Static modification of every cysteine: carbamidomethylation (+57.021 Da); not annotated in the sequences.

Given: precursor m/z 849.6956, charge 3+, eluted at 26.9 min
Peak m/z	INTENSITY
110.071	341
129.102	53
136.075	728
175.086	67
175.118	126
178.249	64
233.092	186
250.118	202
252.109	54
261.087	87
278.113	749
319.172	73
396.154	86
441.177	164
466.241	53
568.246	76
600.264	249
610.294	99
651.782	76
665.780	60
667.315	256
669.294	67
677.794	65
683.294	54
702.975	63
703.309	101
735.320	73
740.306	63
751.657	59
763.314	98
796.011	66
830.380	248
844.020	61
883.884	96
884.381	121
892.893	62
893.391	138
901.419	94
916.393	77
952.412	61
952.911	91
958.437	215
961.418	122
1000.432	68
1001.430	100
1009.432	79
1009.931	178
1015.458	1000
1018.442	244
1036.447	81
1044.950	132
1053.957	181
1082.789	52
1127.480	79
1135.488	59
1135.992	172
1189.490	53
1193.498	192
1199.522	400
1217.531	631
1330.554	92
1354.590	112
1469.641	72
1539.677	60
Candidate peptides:
1. YNYAGGHSGTANHW(ox)GGAYGGSFGSR - fairly confident, 90%
Mods: oxidation on W14
Molecular formula: C111H147N35O36
Error: -3.9 ppm
Bond coverage: 17 of 24
Order not fixed by the main ion series: Y1-N2, S8-T10, A11-N12, G20-S21, G23-S24
Assigned peaks: 175.118 = y1; 319.172 = y3; 466.241 = y4; 610.294 = y6; 667.315 = y7; 830.380 = y8; 901.419 = y9; 958.437 = y10; 1015.458 = y11; 1217.531 = y12; 1354.590 = y13; 677.794 = y13 2+; 1539.677 = y15; 892.893 = y18 2+; 961.418 = y19 2+; 1018.442 = y21 2+; 1053.957 = y22 2+; 702.975 = y22 3+; 1135.488 = y23 2+; 278.113 = b2; 441.177 = b3; 763.314 = b7; 1193.498 = b12; 1330.554 = b13; 665.780 = b13 2+; 884.381 = y9-NH3; 1199.522 = y12-H2O; 600.264 = y12-H2O 2+; 883.884 = y18-H2O 2+; 952.412 = y19-H2O 2+; 952.911 = y19-NH3 2+; 1009.432 = y21-H2O 2+; 1009.931 = y21-NH3 2+; 1044.950 = y22-H2O 2+; 261.087 = b2-NH3; 250.118 = a2; 735.320 = a7; 844.020 = precursor-NH3 3+; 252.109 = internal NH; 110.071 = immonium H; 136.075 = immonium Y; 703.309 = y22 3+ 13C

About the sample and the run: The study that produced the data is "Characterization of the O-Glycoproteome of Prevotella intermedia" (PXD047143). Sample origin: Prevotella intermedia ATCC 25611 = DSM 20706. The proteins underwent trypsin digestion. Measurements were performed with Orbitrap Fusion Lumos as the instrument.